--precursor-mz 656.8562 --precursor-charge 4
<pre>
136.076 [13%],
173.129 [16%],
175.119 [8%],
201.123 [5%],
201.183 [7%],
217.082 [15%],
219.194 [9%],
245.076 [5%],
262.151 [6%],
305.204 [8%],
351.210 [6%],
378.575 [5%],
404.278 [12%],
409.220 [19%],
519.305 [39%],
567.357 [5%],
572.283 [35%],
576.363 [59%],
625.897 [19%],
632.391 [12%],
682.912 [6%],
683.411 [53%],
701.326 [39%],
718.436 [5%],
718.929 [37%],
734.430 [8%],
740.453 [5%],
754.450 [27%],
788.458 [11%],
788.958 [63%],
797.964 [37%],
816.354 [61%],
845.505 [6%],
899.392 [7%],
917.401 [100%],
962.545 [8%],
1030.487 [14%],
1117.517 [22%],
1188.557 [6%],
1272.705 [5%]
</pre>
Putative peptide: [+304.2054]-VDISK[+304.2054]VDAASITDEYFSR
ID confidence: 0.99
Mods: an iTRAQ 8-plex tag on the N-terminus and an iTRAQ 8-plex tag on K5
Molecular formula: C102[13C]14H186N28[15N]2O38
Mass error: +0.1 ppm
Share of listed intensity explained: 92%
Order taken from the database: S4-K5
Interpreted peaks: 917.40: y7+; 788.96: b10-H2O++; 816.35: y6+; 576.36: b5++; 683.41: b7++; 519.31: b2+; 701.33: y5+; 718.93: b8++; 797.96: b10++; 572.28: y4+; 754.45: b9++; 1117.52: y9+; 409.22: y3+; 625.90: b6++; 173.13: IS-CO internal; 217.08: TD internal; 1030.49: y8+; 136.08: imm(Y); 404.28: b1+; 632.39: b3+; 962.55: b13++; 175.12: y1+; 734.43: SK[+304.2054]VD internal; 899.39: y7-H2O+; 262.15: y2+; 845.51: b11-H2O++; 1188.56: y10+; 201.12: IS internal; 718.44: K[+304.2054]VDA internal; 567.36: b5-H2O++; 245.08: DE internal

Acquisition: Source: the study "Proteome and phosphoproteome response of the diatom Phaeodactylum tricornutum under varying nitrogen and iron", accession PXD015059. Species of origin: Phaeodactylum tricornutum. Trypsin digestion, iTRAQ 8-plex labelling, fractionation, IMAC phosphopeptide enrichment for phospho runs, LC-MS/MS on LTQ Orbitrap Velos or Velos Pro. Sample conditions: material: cells; fraction: fraction 3. The data come from LTQ Orbitrap Velos.